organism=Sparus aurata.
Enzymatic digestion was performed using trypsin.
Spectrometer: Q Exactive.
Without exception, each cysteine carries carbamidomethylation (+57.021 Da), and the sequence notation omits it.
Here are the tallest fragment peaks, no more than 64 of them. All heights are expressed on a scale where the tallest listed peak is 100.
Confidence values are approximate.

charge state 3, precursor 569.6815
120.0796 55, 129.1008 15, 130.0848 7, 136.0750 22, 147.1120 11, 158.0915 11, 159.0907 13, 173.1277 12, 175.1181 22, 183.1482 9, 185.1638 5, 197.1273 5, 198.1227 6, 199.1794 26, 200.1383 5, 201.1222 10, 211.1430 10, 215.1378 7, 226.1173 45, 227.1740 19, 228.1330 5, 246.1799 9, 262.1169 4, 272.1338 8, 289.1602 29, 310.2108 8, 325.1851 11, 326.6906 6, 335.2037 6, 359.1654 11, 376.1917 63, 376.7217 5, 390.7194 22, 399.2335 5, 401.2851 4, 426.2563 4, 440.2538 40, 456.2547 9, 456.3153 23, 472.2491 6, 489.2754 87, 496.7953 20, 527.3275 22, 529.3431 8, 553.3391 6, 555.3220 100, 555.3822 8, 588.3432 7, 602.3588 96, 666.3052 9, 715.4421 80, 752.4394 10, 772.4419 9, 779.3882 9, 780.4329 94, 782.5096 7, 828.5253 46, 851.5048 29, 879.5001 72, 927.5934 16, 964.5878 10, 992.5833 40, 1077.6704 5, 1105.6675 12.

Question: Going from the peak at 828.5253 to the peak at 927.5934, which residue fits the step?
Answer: The distance between the peaks is 99.0681, which fits the residue mass of valine (V), 99.0684.

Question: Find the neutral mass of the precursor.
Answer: Taking the proton mass 1.00728 off the m/z and then multiplying by 3 gives 1706.023 Da.

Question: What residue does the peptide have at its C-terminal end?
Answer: Residue: arginine (R).

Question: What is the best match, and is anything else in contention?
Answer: RLEGVPQVLILLSGGR
Estimated probability: 0.99

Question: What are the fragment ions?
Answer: 175.1181 -> y1+; 289.1602 -> y3+; 376.1917 -> y4+; 489.2754 -> y5+; 602.3588 -> y6+; 715.4421 -> y7+; 828.5253 -> y8+; 927.5934 -> y9+; 399.2335 -> b3+; 456.2547 -> b4+; 555.3220 -> b5+; 326.6906 -> b6++; 780.4329 -> b7+; 390.7194 -> b7++; 879.5001 -> b8+; 440.2538 -> b8++; 992.5833 -> b9+; 496.7953 -> b9++; 1105.6675 -> b10+; 553.3391 -> b10++; 158.0915 -> y1-NH3+; 272.1338 -> y3-NH3+; 359.1654 -> y4-NH3+; 472.2491 -> y5-NH3+; 527.3275 -> a5+; 752.4394 -> a7+; 851.5048 -> a8+; 964.5878 -> a9+; 1077.6704 -> a10+; 173.1277 -> internal LS-CO; 197.1273 -> internal VP; 198.1227 -> internal PQ-CO; 199.1794 -> internal LI-CO; 200.1383 -> internal QV-CO; 201.1222 -> internal LS; 226.1173 -> internal PQ; 227.1740 -> internal LI; 228.1330 -> internal QV; 325.1851 -> internal VPQ

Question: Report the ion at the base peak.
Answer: mz=555.3220; ion=b5+; description=the first 5 residues (RLEGV), charge 1+

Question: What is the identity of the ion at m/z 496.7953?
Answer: The ion observed at m/z 496.7953 is b9++. It represents the first 9 residues (RLEGVPQVL), charge 2+.